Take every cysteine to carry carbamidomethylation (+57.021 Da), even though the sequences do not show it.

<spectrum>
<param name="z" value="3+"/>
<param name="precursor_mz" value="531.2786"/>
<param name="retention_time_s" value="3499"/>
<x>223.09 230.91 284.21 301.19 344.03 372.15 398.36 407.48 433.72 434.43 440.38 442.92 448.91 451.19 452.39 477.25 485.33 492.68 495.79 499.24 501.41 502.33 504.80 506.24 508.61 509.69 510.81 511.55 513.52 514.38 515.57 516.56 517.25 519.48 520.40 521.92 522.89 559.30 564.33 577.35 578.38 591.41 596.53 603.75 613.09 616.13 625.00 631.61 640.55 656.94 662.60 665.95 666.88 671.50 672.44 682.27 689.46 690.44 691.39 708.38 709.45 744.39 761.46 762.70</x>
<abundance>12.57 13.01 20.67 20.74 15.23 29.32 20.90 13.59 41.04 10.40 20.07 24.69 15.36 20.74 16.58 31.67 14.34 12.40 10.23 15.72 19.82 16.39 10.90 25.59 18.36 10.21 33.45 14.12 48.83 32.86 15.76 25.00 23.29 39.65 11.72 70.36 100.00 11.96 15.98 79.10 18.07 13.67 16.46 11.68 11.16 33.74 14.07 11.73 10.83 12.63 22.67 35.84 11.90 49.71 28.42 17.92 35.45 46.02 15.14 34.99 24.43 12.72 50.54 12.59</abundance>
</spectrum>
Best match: TEIPLSATAMDTVSR (0.90)
Elemental formula: C66H114N18O25S
Calculated monoisotopic mass: 1590.7923 Da
Neutral mass: 1590.814 Da
Residues whose order the peaks leave open: T1-I3, P4-T8, D11-V13, S14-R15
Peak annotations: b8^2+ = 407.48, b9-H2O^2+ = 433.72, b9^2+ = 442.92, y5 = 577.35, y5 iso1 = 578.38, y12^2+ = 625.00, b13^2+ = 665.95, y6 = 708.38

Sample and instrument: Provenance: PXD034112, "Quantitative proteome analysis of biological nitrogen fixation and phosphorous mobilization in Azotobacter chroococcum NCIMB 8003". Sample details: organism: Azotobacter chroococcum; strain: NCIMB 8003; material: cells. Digestion protease: trypsin. Fragmentation by CID; spectra measured on Orbitrap Fusion. Fragment tolerance: 0.5 m/z.